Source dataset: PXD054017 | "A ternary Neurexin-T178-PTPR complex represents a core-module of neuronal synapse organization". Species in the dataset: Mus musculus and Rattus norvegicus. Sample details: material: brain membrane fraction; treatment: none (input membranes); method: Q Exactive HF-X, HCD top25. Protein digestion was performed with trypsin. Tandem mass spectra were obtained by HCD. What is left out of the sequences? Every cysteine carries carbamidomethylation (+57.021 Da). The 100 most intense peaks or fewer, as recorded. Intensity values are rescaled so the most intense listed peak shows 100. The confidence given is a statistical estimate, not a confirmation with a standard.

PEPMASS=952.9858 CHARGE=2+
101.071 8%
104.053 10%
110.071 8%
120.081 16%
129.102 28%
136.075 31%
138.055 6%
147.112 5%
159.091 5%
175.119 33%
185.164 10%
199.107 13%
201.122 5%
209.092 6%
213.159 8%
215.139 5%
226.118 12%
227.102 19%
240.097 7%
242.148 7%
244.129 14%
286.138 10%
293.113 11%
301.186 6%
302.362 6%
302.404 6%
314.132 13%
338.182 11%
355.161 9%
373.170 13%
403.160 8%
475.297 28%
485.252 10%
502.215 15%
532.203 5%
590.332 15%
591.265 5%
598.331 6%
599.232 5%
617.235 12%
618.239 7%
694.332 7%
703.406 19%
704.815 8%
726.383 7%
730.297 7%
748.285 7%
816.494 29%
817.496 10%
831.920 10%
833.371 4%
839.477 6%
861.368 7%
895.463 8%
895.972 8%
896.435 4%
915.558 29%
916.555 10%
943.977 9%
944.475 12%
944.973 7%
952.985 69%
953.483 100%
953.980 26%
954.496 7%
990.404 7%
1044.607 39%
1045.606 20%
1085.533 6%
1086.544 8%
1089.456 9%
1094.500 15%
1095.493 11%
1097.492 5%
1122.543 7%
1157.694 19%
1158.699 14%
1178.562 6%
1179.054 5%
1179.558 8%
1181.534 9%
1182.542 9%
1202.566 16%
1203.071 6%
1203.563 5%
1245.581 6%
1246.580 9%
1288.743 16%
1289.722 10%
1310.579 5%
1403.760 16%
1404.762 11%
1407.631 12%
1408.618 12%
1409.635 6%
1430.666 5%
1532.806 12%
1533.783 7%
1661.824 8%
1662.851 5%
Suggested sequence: DKEEDMLEVLLDATKR (0.99)
Formula: C80H137N21O30S | Mass error: +0.5 ppm | Share of listed intensity explained: 63% | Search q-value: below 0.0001 | Organism: Mus musculus
Labelled peaks:
104.053	imm M
175.119	y1
185.164	int(VL-CO)
213.159	int(VL)
226.118	b2-H2O
227.102	b2-NH3
244.129	b2
301.186	int(ATK)
355.161	b3-H2O
373.170	b3
475.297	y4
502.215	b4
590.332	y5
599.232	b5-H2O
617.235	b5
618.239	b5 isotope
703.406	y6
748.285	b6
816.494	y7
817.496	y7 isotope
833.371	a7
861.368	b7
895.463	y15 2+
895.972	y15 2+ isotope
915.558	y8
916.555	y8 isotope
943.977	p-H2O 2+
944.475	p-NH3 2+
944.973	p-NH3 2+ isotope
952.985	p 2+
953.483	p 2+ isotope
953.980	p 2+ 2nd isotope
954.496	p 2+ 3rd isotope
990.404	b8
1044.607	y9
1045.606	y9 isotope
1089.456	b9
1157.694	y10
1158.699	y10 isotope
1202.566	b10
1203.563	b10 isotope
1288.743	y11
1403.760	y12
1404.762	y12 isotope
1430.666	b12
1532.806	y13
1661.824	y14
1662.851	y14 isotope